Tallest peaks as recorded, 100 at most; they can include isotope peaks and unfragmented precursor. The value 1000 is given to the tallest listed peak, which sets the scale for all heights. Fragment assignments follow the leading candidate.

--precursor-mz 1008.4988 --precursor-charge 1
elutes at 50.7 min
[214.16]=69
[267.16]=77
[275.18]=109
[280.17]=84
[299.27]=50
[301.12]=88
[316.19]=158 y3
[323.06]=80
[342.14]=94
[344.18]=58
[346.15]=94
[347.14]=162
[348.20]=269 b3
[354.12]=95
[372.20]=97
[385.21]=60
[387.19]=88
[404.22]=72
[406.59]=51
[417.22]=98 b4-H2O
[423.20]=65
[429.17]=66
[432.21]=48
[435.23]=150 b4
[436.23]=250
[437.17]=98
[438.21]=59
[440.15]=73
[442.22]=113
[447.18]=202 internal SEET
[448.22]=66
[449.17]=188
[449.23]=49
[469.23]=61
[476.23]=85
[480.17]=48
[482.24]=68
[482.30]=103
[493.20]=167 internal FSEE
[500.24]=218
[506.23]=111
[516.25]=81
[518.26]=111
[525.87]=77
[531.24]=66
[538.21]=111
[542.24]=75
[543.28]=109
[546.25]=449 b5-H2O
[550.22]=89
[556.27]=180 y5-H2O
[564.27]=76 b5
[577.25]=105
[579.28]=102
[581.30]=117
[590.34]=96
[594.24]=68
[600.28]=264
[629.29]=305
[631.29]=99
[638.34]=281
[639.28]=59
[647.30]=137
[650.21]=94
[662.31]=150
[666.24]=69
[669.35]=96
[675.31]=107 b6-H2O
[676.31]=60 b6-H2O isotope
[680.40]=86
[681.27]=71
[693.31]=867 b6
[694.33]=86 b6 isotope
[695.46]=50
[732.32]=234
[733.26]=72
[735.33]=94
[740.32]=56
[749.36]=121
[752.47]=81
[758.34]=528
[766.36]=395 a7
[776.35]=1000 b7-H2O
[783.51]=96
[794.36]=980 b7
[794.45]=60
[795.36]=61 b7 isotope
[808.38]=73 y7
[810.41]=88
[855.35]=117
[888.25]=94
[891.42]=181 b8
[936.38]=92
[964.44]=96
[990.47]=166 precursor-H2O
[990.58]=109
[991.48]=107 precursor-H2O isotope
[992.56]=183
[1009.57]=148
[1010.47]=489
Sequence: SLFSEETPV 0.99
Modifications: none
Mass error: +10.3 ppm
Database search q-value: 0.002
Protein match: Renin receptor (ATP6AP2, O75787)
Species: Homo sapiens
Neutral mass: 1007.492 Da

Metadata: Sample source (organism): Homo sapiens. Islets lysed by bead beating in IGEPAL buffer; HLA-I complexes immunoprecipitated with W6/32 beads, peptides acid-eluted, 5 kDa filtered, C18 cleaned; nanoElute Aurora C18 60 min gradient on timsTOF SCP, DDA-PASEF. Recorded for this sample: material: pancreatic islets; clinical group: non-diabetic donor; treatment: none (untreated); extract: HLA class I-bound peptides (W6/32 immunoprecipitation). The experiment did not involve protease digestion of the sample. The mass spectrometer was timsTOF SCP.